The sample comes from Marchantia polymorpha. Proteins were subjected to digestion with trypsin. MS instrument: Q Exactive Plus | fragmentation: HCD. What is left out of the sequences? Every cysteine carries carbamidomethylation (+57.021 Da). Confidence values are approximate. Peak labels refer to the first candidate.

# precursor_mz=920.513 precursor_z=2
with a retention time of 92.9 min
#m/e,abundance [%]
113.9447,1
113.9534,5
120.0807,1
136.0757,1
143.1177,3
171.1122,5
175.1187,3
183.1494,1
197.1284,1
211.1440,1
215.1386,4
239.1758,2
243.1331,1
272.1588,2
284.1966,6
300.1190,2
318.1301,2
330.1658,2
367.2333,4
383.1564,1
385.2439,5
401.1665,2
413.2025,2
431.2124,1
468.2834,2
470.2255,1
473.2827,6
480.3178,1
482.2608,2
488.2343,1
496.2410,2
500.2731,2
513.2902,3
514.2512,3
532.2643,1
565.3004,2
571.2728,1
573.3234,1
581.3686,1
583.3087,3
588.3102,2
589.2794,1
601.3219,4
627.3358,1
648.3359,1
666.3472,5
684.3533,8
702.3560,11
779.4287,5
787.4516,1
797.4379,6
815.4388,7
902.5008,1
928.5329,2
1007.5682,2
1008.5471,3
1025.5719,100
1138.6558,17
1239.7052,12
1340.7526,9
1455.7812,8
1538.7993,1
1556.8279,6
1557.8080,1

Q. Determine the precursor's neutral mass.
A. M = (m/z − 1.00728) × 2 = 1839.011 Da.

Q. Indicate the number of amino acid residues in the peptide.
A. Peptide length = 17 residues.

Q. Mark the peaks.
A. 175.1187 y1 +R, 473.2827 y4 +NAL, 588.3102 y5 +D, 513.2902 y9^2+, 1239.7052 y11 +TL, 1340.7526 y12 +T, 1455.7812 y13 +D, 1556.8279 y14 +T, 171.1122 b2 +GL, 284.1966 b3 +L, 385.2439 b4 +T, 500.2731 b5 +D, 601.3219 b6 +T, 1008.5471 y9-NH3, 367.2333 b4-H2O, 482.2608 b5-H2O, 583.3087 b6-H2O, 684.3533 b7-H2O, 797.4379 b8-H2O, 1007.5682 b10-H2O, 143.1177 a2, 573.3234 a6, 183.1494 int. LP-CO, 197.1284 int. LT-H2O, 211.1440 int. LP, 215.1386 int. LT, 300.1190 int. TDT-H2O, 318.1301 int. TDT, 330.1658 int. LTD, 431.2124 int. LTDT

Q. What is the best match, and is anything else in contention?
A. GLLTDTTLPLLNDNALR (very high)

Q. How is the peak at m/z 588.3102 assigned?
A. The ion y5 gives the peak at m/z 588.3102; it corresponds to the last 5 residues (DNALR), charge 1+.

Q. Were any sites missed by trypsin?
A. It has none.

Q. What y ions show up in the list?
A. y1, y4, y5, y9, y11, y12, y13 and y14.

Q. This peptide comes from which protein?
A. SAM domain-containing protein (AXG93_223s1130, A0A176W5G7), residues 211 to 227.